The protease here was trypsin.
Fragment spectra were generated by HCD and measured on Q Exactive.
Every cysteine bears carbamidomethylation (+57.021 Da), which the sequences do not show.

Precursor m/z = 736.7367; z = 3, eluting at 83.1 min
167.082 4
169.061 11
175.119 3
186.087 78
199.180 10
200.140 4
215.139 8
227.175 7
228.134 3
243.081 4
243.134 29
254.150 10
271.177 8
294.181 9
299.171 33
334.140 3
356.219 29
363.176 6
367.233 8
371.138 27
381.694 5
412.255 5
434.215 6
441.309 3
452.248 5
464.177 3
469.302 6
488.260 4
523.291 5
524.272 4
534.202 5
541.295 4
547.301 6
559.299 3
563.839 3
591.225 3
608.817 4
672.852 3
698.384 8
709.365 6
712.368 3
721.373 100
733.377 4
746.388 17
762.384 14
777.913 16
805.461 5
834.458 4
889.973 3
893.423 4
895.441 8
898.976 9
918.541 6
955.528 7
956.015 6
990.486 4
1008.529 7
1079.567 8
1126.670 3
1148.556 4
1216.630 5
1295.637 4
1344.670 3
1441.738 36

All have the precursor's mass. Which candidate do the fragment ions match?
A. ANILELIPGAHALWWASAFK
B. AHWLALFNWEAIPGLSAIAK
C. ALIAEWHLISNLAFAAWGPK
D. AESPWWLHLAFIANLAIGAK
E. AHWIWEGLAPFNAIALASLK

Option A: ANILELIPGAHALWWASAFK.

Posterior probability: 0.99
Peak labels:
169.06  b2-NH3+
186.09  b2+
199.18  int(IL-CO)
200.14  int(NI-CO)
215.14  int(LE-CO)
227.18  int(IL)
228.13  int(NI)
243.13  int(LE)
271.18  a3+
294.18  y2+
299.17  b3+
356.22  int(ILE)
363.18  int(PGAH)
412.26  b4+
434.22  int(PGAHA)
452.25  y4+
469.30  int(ILEL)
523.29  y5+
524.27  b5-NH3+
541.30  b5+
547.30  int(PGAHAL)
608.82  y10++
672.85  y12++
709.37  y6+
712.37  y13-H2O++
721.37  y13++
777.91  y14++
834.46  y15++
889.97  y16-H2O++
895.44  y7+
898.98  y16++
955.53  y17++
1008.53  y8+
1079.57  y9+
1216.63  y10+
1344.67  y12+
1441.74  y13+